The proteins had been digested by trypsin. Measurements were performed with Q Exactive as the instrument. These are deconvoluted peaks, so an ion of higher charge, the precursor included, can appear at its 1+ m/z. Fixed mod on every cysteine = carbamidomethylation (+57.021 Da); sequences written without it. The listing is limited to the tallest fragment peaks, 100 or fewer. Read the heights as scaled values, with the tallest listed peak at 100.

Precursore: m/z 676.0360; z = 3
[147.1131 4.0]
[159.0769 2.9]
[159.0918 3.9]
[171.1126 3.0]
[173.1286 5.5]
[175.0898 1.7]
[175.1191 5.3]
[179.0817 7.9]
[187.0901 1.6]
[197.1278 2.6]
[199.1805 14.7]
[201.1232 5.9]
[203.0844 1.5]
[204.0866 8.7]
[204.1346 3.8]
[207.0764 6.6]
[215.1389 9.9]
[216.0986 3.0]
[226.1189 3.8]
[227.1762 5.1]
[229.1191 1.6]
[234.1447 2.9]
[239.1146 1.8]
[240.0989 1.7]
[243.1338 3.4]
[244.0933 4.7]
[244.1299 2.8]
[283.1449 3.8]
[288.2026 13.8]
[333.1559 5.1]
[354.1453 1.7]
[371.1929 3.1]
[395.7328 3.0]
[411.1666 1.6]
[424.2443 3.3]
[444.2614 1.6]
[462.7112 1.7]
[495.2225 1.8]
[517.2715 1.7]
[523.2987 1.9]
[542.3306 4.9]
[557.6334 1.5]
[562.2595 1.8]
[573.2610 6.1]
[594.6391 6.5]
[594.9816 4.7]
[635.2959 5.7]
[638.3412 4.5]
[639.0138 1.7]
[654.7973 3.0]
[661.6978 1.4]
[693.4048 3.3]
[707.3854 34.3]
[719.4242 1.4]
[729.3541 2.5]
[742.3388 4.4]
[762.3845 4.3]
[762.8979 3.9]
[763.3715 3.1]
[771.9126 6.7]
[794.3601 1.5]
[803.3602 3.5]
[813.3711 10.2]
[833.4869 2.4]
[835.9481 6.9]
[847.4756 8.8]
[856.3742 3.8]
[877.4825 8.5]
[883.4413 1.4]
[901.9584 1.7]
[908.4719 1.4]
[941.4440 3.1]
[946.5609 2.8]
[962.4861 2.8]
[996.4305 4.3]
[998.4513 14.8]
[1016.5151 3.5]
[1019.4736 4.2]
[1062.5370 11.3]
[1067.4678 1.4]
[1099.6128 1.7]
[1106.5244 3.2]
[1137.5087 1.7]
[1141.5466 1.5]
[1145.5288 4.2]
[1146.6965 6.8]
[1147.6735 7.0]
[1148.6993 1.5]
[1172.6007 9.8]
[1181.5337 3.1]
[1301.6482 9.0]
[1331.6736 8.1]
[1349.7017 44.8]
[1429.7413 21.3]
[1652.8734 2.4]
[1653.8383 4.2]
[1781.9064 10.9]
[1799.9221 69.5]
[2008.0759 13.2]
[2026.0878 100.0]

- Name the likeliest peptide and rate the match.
  LIEQLKEEREQLSGTPR (prob. 99%)

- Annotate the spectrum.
  175.1191,y1+
199.1805,a2+
227.1762,b2+
371.1929,y7-NH3++
517.2715,y5+
557.6334,y14+++
638.3412,y16+++
771.9126,y13++
835.9481,y14++
1172.6007,y10+
1301.6482,y11+
1429.7413,y12+
1652.8734,y14-H2O+
1653.8383,y14-NH3+
1781.9064,y15-H2O+
1799.9221,y15+
2026.0878,p+